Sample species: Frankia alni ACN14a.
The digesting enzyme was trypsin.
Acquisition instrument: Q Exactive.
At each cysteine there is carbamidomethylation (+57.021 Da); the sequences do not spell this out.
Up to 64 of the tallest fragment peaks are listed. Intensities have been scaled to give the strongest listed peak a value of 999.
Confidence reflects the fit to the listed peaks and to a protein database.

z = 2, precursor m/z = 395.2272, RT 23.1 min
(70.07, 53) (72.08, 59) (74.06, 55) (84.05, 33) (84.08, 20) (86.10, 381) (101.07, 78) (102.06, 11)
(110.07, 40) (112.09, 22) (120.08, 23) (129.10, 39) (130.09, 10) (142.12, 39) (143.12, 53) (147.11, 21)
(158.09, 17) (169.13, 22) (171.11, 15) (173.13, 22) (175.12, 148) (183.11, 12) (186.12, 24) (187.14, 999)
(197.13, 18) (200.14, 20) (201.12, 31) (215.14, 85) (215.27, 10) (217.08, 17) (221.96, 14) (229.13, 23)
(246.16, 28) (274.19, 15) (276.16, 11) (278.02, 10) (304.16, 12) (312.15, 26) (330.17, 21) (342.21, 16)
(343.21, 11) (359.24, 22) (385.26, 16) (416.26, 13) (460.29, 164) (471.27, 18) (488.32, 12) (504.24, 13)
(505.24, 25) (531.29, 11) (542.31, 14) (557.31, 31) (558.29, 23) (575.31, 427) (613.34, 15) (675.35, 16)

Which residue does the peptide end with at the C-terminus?
R = arginine.

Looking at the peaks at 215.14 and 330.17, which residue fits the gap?
Here the gap is 115.03, a match for aspartate (D) with its residue mass of 115.03.

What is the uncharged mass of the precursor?
In daltons, 788.440, from (m/z − 1.00728) × 2.

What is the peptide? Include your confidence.
  TIDTLAR	confident

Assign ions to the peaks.
187.14 a2, 575.31 y5, 86.10 imm L/I, 460.29 y4, 175.12 y1, 215.14 b2, 74.06 a1, 557.31 y5-H2O, 246.16 y2, 312.15 b3-H2O, 229.13 y2-NH3, 558.29 y5-NH3, 359.24 y3, 112.09 imm R-NH3, 330.17 b3, 197.13 b2-H2O, 217.08 internal DT, 158.09 y1-NH3, 342.21 y3-NH3

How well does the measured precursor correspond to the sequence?
The error is +0.8 ppm relative to the theoretical m/z of 395.2269.

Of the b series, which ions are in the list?
b2 and b3.

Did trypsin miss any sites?
It has none.

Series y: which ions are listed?
y1, y2, y3, y4 and y5.